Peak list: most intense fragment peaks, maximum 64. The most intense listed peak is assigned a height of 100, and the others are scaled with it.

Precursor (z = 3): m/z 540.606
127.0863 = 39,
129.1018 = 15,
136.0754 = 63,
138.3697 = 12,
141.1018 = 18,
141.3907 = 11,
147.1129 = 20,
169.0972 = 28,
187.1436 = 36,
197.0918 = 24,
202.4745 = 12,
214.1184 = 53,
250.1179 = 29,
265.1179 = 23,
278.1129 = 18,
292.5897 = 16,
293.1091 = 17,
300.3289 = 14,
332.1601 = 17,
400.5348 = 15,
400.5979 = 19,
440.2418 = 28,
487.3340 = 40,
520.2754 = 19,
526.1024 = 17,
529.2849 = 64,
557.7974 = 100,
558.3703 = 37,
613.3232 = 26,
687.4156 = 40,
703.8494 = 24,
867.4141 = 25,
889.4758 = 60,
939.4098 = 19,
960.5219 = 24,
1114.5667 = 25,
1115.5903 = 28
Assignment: VNYEGPASDEAALRK
Match confidence: firm
Alternatives: none
Modifications: none
Explained intensity: 63%
Backbone bonds with an ion: 9 of 14
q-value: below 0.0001
Source protein: protein disulfide-isomerase (LOC103513227, A0A3Q0J1D0)
Position in protein: 212-226
Organism: Diaphorina citri
Neutral mass: 1618.796 Da
What each peak is:
147.1129 y1
487.3340 y4
558.3703 y5
687.4156 y6
889.4758 y8
960.5219 y9
529.2849 y10(2+)
557.7974 y11(2+)
703.8494 y13(2+)
214.1184 b2
129.1018 y1-H2O
520.2754 y10-H2O(2+)
197.0918 b2-NH3
141.1018 internal PA-CO
169.0972 internal PA
250.1179 internal NY-CO
278.1129 internal NY
136.0754 imm Y

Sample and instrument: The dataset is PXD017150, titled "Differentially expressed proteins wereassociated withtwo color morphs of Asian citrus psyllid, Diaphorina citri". Origin (species): Diaphorina citri. Whole psyllids cryoground, TCA/acetone precipitation, urea/TEAB resuspension, DTT reduction, MMTS alkylation, trypsin digestion, MCX SPE cleanup; LC-MS/MS on a Q Exactive. Proteins were subjected to digestion with trypsin. Measurements were performed with Q Exactive as the instrument.